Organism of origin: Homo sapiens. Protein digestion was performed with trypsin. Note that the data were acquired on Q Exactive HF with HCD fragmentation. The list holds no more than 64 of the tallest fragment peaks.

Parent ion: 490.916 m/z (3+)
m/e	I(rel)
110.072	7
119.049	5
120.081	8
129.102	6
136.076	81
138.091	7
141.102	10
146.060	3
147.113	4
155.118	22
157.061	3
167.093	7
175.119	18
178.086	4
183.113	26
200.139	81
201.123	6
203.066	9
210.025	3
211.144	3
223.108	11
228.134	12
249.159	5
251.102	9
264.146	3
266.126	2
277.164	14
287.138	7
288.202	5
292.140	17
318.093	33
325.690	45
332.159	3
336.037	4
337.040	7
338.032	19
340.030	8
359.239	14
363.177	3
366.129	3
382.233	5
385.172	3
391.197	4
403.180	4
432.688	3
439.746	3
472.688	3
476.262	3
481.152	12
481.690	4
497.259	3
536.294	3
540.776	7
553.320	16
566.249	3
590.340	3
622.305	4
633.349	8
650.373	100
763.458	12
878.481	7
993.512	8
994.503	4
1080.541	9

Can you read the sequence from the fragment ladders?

Since the precursor at m/z 490.916 has charge 3+, its neutral mass is 1469.726 Da.

In the y series, reading runs from the C-terminus and begins at water plus a proton (19.018):
y1 175.119: +156.101 = R
y2 288.202: +113.083 = L/I
y3 359.239: +71.037 = A
y4 553.320: +194.081 = H(+57.02)
y5 650.373: +97.053 = P
y6 763.458: +113.085 = L/I
y7 878.481: +115.023 = D
y8 993.512: +115.031 = D
y9 1080.541: +87.029 = S
MH+ exceeds the last y ion by 390.19, corresponding to an unassigned stretch

b series from the N-terminal end, starting value H+ (1.007):
b2 228.134: +227.127 = perhaps A + R, or L/I + N, or Q + V (order unknown)
b3 391.197: +163.063 = Y

Together the steps give [227.127]YSDDLPH(+57.02)ALR, with each open stretch written as its mass. Any L could be I.

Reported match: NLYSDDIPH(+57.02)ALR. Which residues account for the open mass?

227.127 = NL (calculated 227.127)
Calculated mass 1469.726 Da; observed 1469.726 Da.

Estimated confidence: 0.90
Peaks accounted for: 110.072: H immonium, 136.076: Y immonium, 175.119: y1, 200.139: a2, 203.066: internal SD, 211.144: internal IP, 223.108: internal YS-CO, 228.134: b2, 251.102: internal YS, 264.146: internal PH(+57.02)-CO, 266.126: internal H(+57.02)A, 277.164: y4²⁺, 288.202: y2, 292.140: internal PH(+57.02), 318.093: internal SDD, 325.690: y5²⁺, 359.239: y3, 363.177: internal PH(+57.02)A, 366.129: internal YSD, 382.233: y6²⁺, 391.197: b3, 439.746: y7²⁺, 476.262: internal IPH(+57.02)A, 497.259: y8²⁺, 536.294: y4-NH3, 540.776: y9²⁺, 553.320: y4, 622.305: y10²⁺, 633.349: y5-NH3, 650.373: y5, 763.458: y6, 878.481: y7, 993.512: y8, 1080.541: y9